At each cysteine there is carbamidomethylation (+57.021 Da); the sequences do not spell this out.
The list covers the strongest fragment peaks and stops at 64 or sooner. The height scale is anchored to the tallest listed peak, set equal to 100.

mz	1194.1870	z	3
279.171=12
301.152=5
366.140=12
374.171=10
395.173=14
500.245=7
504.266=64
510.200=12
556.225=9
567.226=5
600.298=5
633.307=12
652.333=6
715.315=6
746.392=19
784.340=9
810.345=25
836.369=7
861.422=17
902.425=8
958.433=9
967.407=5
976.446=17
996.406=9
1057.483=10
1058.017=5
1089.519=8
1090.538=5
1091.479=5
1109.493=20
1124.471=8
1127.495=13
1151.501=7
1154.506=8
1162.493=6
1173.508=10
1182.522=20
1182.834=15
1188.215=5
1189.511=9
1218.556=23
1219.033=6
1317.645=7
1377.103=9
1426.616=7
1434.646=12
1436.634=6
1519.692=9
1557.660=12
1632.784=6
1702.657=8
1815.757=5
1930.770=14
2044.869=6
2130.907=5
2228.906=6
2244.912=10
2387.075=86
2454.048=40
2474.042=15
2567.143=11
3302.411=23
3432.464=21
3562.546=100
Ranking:
* EPWDGKDGELPVEDDIDLSDVELDDLEKDEL + a calcium ion in place of two protons (+37.947 Da) (site open): 90%
Protein match: Protein disulfide-isomerase A6 (Pdia6, Q922R8); Species: Mus musculus
Fragment matches: 301.15: int(DGK), 395.17: b3-H2O, 504.27: y4, 510.20: b4-H2O, 567.23: b5-H2O, 633.31: y5, 746.39: y6, 784.34: b14 2+, 810.35: b7-H2O, 861.42: y7, 958.43: y8-H2O, 976.45: y8, 996.41: b9-H2O, 1089.52: y9, 1109.49: b10-H2O, 1127.50: b10, 1218.56: y10, 1219.03: y21-NH3 2+, 1317.65: y11, 1377.10: y24 2+, 1519.69: y13, 1632.78: y14, 1702.66: b15-H2O, 1815.76: b16-H2O, 1930.77: b17-H2O, 2130.91: b19-H2O, 2454.05: y21, 2474.04: b22-H2O, 2567.14: y22, 3302.41: b29-H2O, 3432.46: b30-NH3

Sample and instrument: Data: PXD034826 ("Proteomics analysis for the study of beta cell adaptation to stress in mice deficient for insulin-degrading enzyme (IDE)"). Sample source (organism): Mus musculus. Recorded for this sample: strain: NOD; material: pancreatic islets. The digest was prepared with trypsin. The spectra were recorded on timsTOF. The peak lists were processed by MaxQuant, which moves fragments of known charge to their 1+ m/z.